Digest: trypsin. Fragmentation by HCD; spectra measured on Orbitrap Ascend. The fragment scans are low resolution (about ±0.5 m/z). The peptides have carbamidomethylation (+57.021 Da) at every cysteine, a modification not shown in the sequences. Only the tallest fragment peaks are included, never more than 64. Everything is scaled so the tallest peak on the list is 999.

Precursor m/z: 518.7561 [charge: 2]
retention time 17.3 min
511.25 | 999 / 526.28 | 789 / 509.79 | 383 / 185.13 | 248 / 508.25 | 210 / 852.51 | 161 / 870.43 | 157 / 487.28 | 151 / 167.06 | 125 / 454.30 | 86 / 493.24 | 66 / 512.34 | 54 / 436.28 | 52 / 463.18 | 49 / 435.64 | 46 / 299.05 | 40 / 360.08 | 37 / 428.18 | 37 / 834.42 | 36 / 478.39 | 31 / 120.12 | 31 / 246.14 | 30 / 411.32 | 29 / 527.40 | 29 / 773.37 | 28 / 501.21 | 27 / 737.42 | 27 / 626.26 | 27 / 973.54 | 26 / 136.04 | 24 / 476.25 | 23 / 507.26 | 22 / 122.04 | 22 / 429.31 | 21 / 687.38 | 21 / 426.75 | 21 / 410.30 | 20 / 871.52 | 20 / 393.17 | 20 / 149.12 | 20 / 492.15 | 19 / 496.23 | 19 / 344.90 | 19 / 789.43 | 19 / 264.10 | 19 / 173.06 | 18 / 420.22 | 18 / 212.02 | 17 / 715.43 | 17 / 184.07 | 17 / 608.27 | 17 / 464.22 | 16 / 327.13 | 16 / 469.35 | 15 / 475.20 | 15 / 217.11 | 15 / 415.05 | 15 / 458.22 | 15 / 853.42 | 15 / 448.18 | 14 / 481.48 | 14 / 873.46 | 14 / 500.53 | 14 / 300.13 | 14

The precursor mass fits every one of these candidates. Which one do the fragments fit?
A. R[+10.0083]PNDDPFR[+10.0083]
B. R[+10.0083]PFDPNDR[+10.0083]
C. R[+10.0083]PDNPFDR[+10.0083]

B, that is, R[+10.0083]PFDPNDR[+10.0083].

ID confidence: 99%
Fragment assignments:
120.12 → imm F
167.06 → y1-H2O
185.13 → y1
246.14 → b2-H2O
393.17 → b3-H2O
411.32 → b3
435.64 → y7(2+)
493.24 → y4-H2O
508.25 → b4-H2O
509.79 → parent-H2O(2+)
511.25 → y4
512.34 → y4+i
526.28 → b4
527.40 → b4+i
626.26 → y5
737.42 → b6
773.37 → y6
834.42 → b7-H2O
852.51 → b7
870.43 → y7
871.52 → y7+i